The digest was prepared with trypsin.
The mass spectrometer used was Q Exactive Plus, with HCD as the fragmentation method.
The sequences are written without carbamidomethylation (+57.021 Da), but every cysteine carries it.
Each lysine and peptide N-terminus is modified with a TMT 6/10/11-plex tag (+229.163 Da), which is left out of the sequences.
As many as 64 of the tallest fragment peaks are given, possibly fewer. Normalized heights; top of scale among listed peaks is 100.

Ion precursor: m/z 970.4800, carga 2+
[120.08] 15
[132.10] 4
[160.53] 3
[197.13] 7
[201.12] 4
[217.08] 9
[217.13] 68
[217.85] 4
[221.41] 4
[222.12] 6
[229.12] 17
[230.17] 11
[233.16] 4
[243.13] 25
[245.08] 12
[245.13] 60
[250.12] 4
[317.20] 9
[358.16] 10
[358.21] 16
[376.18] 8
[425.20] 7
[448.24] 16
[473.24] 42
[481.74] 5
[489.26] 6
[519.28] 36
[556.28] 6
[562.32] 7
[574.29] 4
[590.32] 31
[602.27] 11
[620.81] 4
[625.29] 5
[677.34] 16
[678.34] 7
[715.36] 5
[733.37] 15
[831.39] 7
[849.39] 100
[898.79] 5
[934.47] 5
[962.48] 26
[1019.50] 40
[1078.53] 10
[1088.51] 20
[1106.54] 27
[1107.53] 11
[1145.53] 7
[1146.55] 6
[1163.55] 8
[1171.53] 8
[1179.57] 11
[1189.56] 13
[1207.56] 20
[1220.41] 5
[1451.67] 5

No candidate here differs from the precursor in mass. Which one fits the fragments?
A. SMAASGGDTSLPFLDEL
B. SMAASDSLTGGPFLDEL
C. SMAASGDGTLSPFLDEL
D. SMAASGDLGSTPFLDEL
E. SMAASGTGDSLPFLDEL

Answer: D (SMAASGDLGSTPFLDEL). Count of matched b and y ions: 9 for A, 9 for B, 10 for C, 13 for D and 9 for E.

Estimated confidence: near certain, 99%
Labelled peaks:
- y1, 132.10
- y4, 489.26
- y6, 733.37
- b1, 317.20
- b2, 448.24
- b3, 519.28
- b4, 590.32
- b5, 677.34
- b7, 849.39
- b8, 962.48
- b9, 1019.50
- b10, 1106.54
- b11, 1207.56
- y2-H2O, 243.13
- y3-H2O, 358.16
- y6-H2O, 715.36
- b7-H2O, 831.39
- b10-H2O, 1088.51
- b11-H2O, 1189.56
- a4, 562.32
- a10, 1078.53
- a11, 1179.57
- internal DL-CO, 201.12
- internal DE-CO, 217.08
- internal PF-CO, 217.13
- internal DL, 229.12
- internal DE, 245.08
- internal PF, 245.13
- internal PFL, 358.21
- internal FLD, 376.18
- internal PFLD, 473.24
- immonium F, 120.08
- cleaved tag, 230.17